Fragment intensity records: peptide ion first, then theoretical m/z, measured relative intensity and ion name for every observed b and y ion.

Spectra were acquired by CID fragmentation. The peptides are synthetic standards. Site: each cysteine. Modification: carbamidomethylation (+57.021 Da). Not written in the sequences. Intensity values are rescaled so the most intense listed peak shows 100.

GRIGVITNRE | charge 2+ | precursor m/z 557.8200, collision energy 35
214.13 / 34 [b2]; 298.70 / 6 [b6++]; 304.16 / 6 [y2]; 327.21 / 12 [b3]; 349.22 / 3 [b7++]
366.21 / 3 [y6++]; 384.24 / 22 [b4]; 418.20 / 16 [y3]; 451.26 / 9 [y8++]; 483.30 / 38 [b5]
484.29 / 100 [b9++]; 519.25 / 44 [y4]; 529.31 / 16 [y9++]; 596.39 / 59 [b6]; 632.34 / 66 [y5]
697.44 / 28 [b7]; 731.40 / 16 [y6]; 788.43 / 69 [y7]; 811.48 / 28 [b8]; 901.51 / 72 [y8]

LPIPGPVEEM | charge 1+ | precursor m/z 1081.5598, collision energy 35
604.26 / 6 [y5]; 661.29 / 1 [y6]; 674.42 / 2 [b7]; 758.34 / 100 [y7]; 803.47 / 4 [b8]
871.42 / 7 [y8]; 932.51 / 6 [b9]; 968.48 / 2 [y9]

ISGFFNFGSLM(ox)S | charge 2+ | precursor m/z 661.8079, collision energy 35
201.12 / 5 [b2]; 253.09 / 12 [y2]; 366.17 / 10 [y3]; 405.21 / 24 [b4]; 453.20 / 10 [y4]
510.22 / 48 [y5]; 552.28 / 100 [b5]; 666.32 / 5 [b6]; 771.33 / 43 [y7]; 813.39 / 45 [b7]
870.41 / 10 [b8]; 918.40 / 29 [y8]; 957.45 / 10 [b9]; 1065.47 / 5 [y9]; 1070.53 / 19 [b10]
1122.49 / 12 [y10]

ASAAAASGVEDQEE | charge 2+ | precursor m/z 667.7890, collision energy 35
230.11 / 3 [b3]; 277.10 / 7 [y2]; 301.15 / 12 [b4]; 372.19 / 20 [b5]; 405.16 / 3 [y3]
443.22 / 44 [b6]; 520.19 / 37 [y4]; 530.26 / 24 [b7]; 587.28 / 9 [b8]; 649.23 / 99 [y5]
686.35 / 48 [b9]; 748.30 / 11 [y6]; 805.32 / 44 [y7]; 815.39 / 45 [b10]; 892.35 / 100 [y8]
930.42 / 11 [b11]; 963.39 / 53 [y9]; 1034.43 / 34 [y10]; 1058.47 / 24 [b12]; 1105.46 / 6 [y11]
1187.52 / 25 [b13]

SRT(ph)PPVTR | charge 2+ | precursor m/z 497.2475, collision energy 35
175.12 / 4 [y1]; 244.14 / 3 [b2]; 276.17 / 2 [y2]; 375.24 / 2 [y3]; 410.19 / 5 [b7++]
425.15 / 59 [b3]; 453.73 / 8 [y7++]; 472.29 / 5 [y4]; 569.34 / 100 [y5]; 619.26 / 1 [b5]
718.33 / 2 [b6]; 750.35 / 2 [y6]; 819.38 / 2 [b7]

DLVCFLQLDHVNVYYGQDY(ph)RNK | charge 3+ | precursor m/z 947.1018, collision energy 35
328.19 / 8 [b3]; 417.26 / 5 [y3]; 452.19 / 3 [y6++]; 480.70 / 11 [y7++]; 488.22 / 5 [b4]
562.23 / 18 [y8++]; 621.30 / 3 [b10++]; 635.29 / 24 [b5]; 643.76 / 32 [y9++]; 660.29 / 29 [y4]
670.84 / 5 [b11++]; 693.30 / 24 [y10++]; 727.86 / 5 [b12++]; 748.37 / 18 [b6]; 750.32 / 21 [y11++]
775.31 / 18 [y5]; 777.39 / 24 [b13++]; 799.85 / 21 [y12++]; 858.92 / 26 [b14++]; 868.38 / 50 [y13++]
876.43 / 16 [b7]; 903.37 / 24 [y6]; 925.90 / 71 [y14++]; 960.39 / 24 [y7]; 968.97 / 3 [b16++]
982.44 / 58 [y15++]; 989.51 / 16 [b8]; 1033.00 / 3 [b17++]; 1046.47 / 13 [y16++]; 1090.51 / 8 [b18++]
1103.01 / 97 [y17++]; 1104.54 / 16 [b9]; 1123.46 / 26 [y8]; 1176.54 / 87 [y18++]; 1241.60 / 8 [b10]
1256.56 / 100 [y19++]; 1286.52 / 29 [y9]; 1290.07 / 8 [b20++]; 1306.09 / 37 [y20++]; 1340.67 / 11 [b11]
1347.10 / 5 [b21++]; 1385.59 / 11 [y10]; 1454.71 / 8 [b12]; 1499.63 / 5 [y11]; 1553.78 / 16 [b13]
1716.84 / 5 [b14]; 1735.76 / 3 [y13]; 1879.90 / 3 [b15]

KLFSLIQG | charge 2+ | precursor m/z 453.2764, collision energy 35
204.10 / 18 [y2]; 242.19 / 7 [b2]; 317.18 / 11 [y3]; 351.73 / 17 [b6++]; 389.25 / 11 [b3]
415.76 / 100 [b7++]; 430.27 / 5 [y4]; 476.29 / 3 [b4]; 517.30 / 5 [y5]; 589.37 / 22 [b5]
664.37 / 4 [y6]; 702.45 / 48 [b6]

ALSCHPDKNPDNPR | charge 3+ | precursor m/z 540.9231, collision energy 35
185.13 / 4 [b2]; 272.16 / 3 [b3]; 299.65 / 10 [y5++]; 356.67 / 4 [y6++]; 386.21 / 9 [y3]
420.72 / 4 [y7++]; 455.22 / 4 [b8++]; 478.23 / 2 [y8++]; 501.24 / 4 [y4]; 512.24 / 19 [b9++]
526.76 / 12 [y9++]; 569.25 / 4 [b5]; 595.29 / 7 [y10++]; 598.29 / 28 [y5]; 618.28 / 7 [b11++]
675.30 / 10 [b12++]; 712.34 / 6 [y6]; 718.82 / 100 [y12++]; 775.36 / 3 [y13++]; 781.33 / 2 [b7]
840.43 / 1 [y7]; 909.42 / 6 [b8]; 1052.51 / 2 [y9]

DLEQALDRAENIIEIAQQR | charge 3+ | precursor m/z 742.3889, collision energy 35
303.18 / 6 [y2]; 358.16 / 3 [b3]; 372.70 / 3 [y6++]; 429.25 / 6 [y7++]; 431.24 / 26 [y3]
471.24 / 2 [b8++]; 486.22 / 6 [b4]; 502.27 / 36 [y4]; 506.76 / 1 [b9++]; 542.81 / 2 [y9++]
557.26 / 4 [b5]; 571.28 / 6 [b10++]; 607.33 / 11 [y10++]; 615.36 / 34 [y5]; 628.30 / 32 [b11++]
642.85 / 5 [y11++]; 670.34 / 18 [b6]; 684.84 / 100 [b12++]; 720.90 / 29 [y12++]; 778.41 / 4 [y13++]
785.37 / 5 [b7]; 805.90 / 70 [b14++]; 834.96 / 8 [y14++]; 857.48 / 31 [y7]; 862.45 / 56 [b15++]
870.47 / 9 [y15++]; 897.97 / 80 [b16++]; 934.50 / 2 [y16++]; 941.47 / 7 [b8]; 961.99 / 6 [b17++]
970.57 / 5 [y8]; 999.02 / 4 [y17++]; 1012.51 / 10 [b9]; 1026.02 / 12 [b18++]; 1055.57 / 2 [y18++]
1084.61 / 4 [y9]; 1141.55 / 7 [b10]; 1213.65 / 1 [y10]; 1255.59 / 3 [b11]; 1368.68 / 4 [b12]
1481.76 / 2 [b13]

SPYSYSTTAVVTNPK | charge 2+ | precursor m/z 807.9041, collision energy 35
244.17 / 5 [y2]; 348.16 / 10 [b3]; 358.21 / 6 [y3]; 435.19 / 8 [b4]; 459.26 / 10 [y4]
465.77 / 1 [y9++]; 558.32 / 19 [y5]; 590.81 / 3 [y11++]; 598.25 / 21 [b5]; 657.39 / 13 [y6]
685.28 / 8 [b6]; 715.86 / 24 [y13++]; 728.43 / 19 [y7]; 764.39 / 22 [y14++]; 786.33 / 15 [b7]
829.48 / 19 [y8]; 887.38 / 2 [b8]; 930.53 / 27 [y9]; 958.42 / 4 [b9]; 1017.56 / 100 [y10]
1057.48 / 9 [b10]; 1156.55 / 6 [b11]; 1180.62 / 41 [y11]; 1257.60 / 2 [b12]; 1267.65 / 33 [y12]
1371.64 / 5 [b13]; 1430.72 / 9 [y13]; 1468.70 / 3 [b14]

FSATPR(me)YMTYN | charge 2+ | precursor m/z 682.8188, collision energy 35
235.11 / 5 [b2]; 296.12 / 14 [y2]; 306.14 / 2 [b3]; 397.17 / 7 [y3]; 407.19 / 16 [b4]
479.73 / 6 [y7++]; 504.25 / 1 [b5]; 528.21 / 3 [y4]; 530.25 / 7 [y8++]; 535.26 / 17 [b9++]
565.77 / 24 [y9++]; 609.28 / 4 [y10++]; 616.79 / 41 [b10++]; 674.36 / 44 [b6]; 837.43 / 4 [b7]
861.39 / 2 [y6]; 958.45 / 100 [y7]; 968.47 / 33 [b8]; 1059.49 / 17 [y8]; 1069.51 / 38 [b9]
1130.53 / 11 [y9]; 1217.56 / 3 [y10]; 1232.58 / 24 [b10]

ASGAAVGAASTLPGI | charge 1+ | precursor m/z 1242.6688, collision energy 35
457.24 / 3 [b6]; 585.30 / 7 [b8]; 656.34 / 11 [b9]; 658.38 / 3 [y7]; 743.37 / 5 [b10]
786.44 / 3 [y9]; 844.42 / 10 [b11]; 885.50 / 3 [y10]; 957.50 / 100 [b12]; 1054.55 / 2 [b13]
1084.60 / 2 [y13]; 1111.57 / 11 [b14]

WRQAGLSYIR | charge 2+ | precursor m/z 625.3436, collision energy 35
175.12 / 2 [y1]; 288.20 / 4 [y2]; 326.19 / 35 [y5++]; 343.19 / 30 [b2]; 451.27 / 9 [y3]
454.25 / 7 [y8++]; 471.25 / 7 [b3]; 481.75 / 7 [b8++]; 532.30 / 12 [y9++]; 538.30 / 20 [y4]
542.28 / 5 [b4]; 599.30 / 14 [b5]; 651.38 / 8 [y5]; 708.40 / 29 [y6]; 712.39 / 16 [b6]
779.44 / 43 [y7]; 799.42 / 14 [b7]; 907.50 / 100 [y8]; 962.48 / 37 [b8]; 1075.57 / 47 [b9]